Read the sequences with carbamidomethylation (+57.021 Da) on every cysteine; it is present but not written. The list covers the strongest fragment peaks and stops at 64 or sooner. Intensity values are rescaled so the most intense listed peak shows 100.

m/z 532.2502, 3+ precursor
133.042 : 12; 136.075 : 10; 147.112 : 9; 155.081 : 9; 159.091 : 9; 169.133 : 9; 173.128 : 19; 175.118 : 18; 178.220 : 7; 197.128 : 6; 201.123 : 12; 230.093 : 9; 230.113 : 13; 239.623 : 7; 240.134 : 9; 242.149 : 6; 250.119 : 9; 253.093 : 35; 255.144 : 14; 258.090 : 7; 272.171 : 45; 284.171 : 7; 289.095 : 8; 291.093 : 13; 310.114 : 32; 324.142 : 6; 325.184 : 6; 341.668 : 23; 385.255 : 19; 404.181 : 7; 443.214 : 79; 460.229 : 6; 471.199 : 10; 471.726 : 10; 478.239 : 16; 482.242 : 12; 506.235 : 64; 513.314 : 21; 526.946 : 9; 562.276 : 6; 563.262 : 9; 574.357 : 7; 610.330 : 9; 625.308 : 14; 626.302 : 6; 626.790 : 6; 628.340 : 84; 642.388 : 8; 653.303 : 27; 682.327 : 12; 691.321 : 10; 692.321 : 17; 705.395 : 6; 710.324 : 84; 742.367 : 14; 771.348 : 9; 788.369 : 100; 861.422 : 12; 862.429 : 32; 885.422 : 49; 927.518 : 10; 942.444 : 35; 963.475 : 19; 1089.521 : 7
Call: DHGPVFGPCS[Formyl]QLPR (90%)
Mods: formylation on S10
Monoisotopic mass: 1593.7358 Da
Mass error: -4.4 ppm
Intensity explained: 69%
Backbone bonds with an ion: 11 of 13
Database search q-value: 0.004
Protein: Retinaldehyde-binding protein 1 (RLBP1, P12271)
Location: 29-42
Annotation:
175.118: y1
272.171: y2
385.255: y3
513.314: y4
628.340: y5
788.369: y6
885.422: y7
443.214: y7^2+
942.444: y8
471.726: y8^2+
1089.521: y9
253.093: b2
310.114: b3
506.235: b5
653.303: b6
710.324: b7
255.144: y2-17
610.330: y5-18
771.348: y6-17
478.239: a5
625.308: a6
682.327: a7
155.081: internal GP
169.133: internal PV-28
197.128: internal PV
242.149: internal QL
258.090: internal PC
133.042: C(cam) immonium

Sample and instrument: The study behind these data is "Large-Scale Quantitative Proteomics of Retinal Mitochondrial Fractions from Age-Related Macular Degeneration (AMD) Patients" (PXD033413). In terms of species, the sample is from Homo sapiens. Experimental condition: material: retinal pigment epithelium, organelle-enriched fraction; clinical group: early AMD (Minnesota Grading System stage 2). The protease used was trypsin. MS used: Orbitrap Fusion Lumos.